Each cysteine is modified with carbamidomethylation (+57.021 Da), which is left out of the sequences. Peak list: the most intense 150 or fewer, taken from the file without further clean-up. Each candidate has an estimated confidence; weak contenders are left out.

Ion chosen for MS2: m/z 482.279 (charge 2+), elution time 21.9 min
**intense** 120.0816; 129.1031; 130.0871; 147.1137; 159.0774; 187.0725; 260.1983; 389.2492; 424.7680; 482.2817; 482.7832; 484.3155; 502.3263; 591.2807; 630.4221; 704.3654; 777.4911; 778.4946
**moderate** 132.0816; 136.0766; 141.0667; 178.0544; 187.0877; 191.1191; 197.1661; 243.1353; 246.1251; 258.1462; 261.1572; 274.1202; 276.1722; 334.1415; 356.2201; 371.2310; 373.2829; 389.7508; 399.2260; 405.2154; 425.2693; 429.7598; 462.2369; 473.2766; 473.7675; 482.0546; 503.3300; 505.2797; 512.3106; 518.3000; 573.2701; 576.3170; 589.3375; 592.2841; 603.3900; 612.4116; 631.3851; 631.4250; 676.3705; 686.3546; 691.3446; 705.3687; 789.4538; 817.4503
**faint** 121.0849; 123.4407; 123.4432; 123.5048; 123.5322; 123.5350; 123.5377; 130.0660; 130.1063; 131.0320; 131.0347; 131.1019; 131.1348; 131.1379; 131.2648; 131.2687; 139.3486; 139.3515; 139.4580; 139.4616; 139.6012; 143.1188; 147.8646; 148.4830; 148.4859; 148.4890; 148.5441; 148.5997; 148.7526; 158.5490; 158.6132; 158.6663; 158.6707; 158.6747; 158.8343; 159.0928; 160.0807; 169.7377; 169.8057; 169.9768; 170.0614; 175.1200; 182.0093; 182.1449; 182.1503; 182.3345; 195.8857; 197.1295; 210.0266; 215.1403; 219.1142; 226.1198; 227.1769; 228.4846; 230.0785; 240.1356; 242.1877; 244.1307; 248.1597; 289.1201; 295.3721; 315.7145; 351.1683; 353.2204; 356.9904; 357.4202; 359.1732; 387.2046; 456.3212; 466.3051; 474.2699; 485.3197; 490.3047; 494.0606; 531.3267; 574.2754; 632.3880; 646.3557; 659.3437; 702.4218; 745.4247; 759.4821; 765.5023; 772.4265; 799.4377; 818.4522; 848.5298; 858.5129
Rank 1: DAFKELLK, 0.99
Molecular formula: C45H74N10O13 | Share of listed intensity explained: 77% | Bonds covered: 7 of 7 | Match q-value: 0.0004 | Protein's organism: Kuenenia stuttgartiensis | Measured neutral mass: 962.543 Da | Order not shown by the fragments: none
Fragment annotation: 129.1031: y1-H2O; 482.2817: prec²⁺; 147.1137: y1; 159.0774: a2; 120.0816: immonium F; 630.4221: y5; 777.4911: y6; 130.0871: y1-NH3; 389.2492: y6²⁺; 704.3654: b6; 502.3263: y4; 424.7680: y7²⁺; 482.7832: prec²⁺ 13C; 484.3155: y4-H2O; 591.2807: b5; 187.0725: b2; 260.1983: y2; 778.4946: y6 13C; 373.2829: y3; 573.2701: b5-H2O; 276.1722: internal FK; 371.2310: internal KEL; 518.3000: internal FKEL; 631.4250: y5 13C; 817.4503: b7; 473.7675: prec-NH3²⁺; 389.7508: y6²⁺ 13C; 425.2693: y7²⁺ 13C; 191.1191: internal AF-CO; 705.3687: b6 13C; 334.1415: b3; 243.1353: internal EL; 462.2369: b4; 473.2766: prec-H2O²⁺; 676.3705: a6; 405.2154: internal FKE; 592.2841: b5 13C; 503.3300: y4 13C; 356.2201: internal ELL; 258.1462: internal KE; 612.4116: y5-H2O; 789.4538: a7; 686.3546: b6-H2O; 474.2699: prec-NH3²⁺ 13C; 130.1063: y1-H2O 13C; 242.1877: y2-H2O; 219.1142: internal AF; 315.7145: y5²⁺; 240.1356: internal KE-H2O; 215.1403: internal EL-CO; 485.3197: y4-H2O 13C; 353.2204: internal KEL-H2O; 848.5298: y7; 121.0849: immonium F 13C; 160.0807: a2 13C; 387.2046: internal FKE-H2O; 799.4377: b7-H2O; 759.4821: y6-H2O; 818.4522: b7 13C; 227.1769: internal LL; 574.2754: b5-H2O 13C

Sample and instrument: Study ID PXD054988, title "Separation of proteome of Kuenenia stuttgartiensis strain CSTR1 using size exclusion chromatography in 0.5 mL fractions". Derived from Candidatus Kuenenia stuttgartensis. French press lysis, SEC (Superdex 200, 100 mM ammonium bicarbonate), GAPDH internal standard, DTT/IAA, trypsin digestion, C18 desalting, nano-LC-MS/MS on Orbitrap Fusion, 60 min gradient. Recorded for this sample: run type: fraction series; strain: CSTR1; material: cell extract; extract: size exclusion fraction F18 (0.5 mL); fraction: F18. Enzymatic digestion was performed using trypsin. Mass spectrometer Orbitrap Fusion, fragmentation HCD.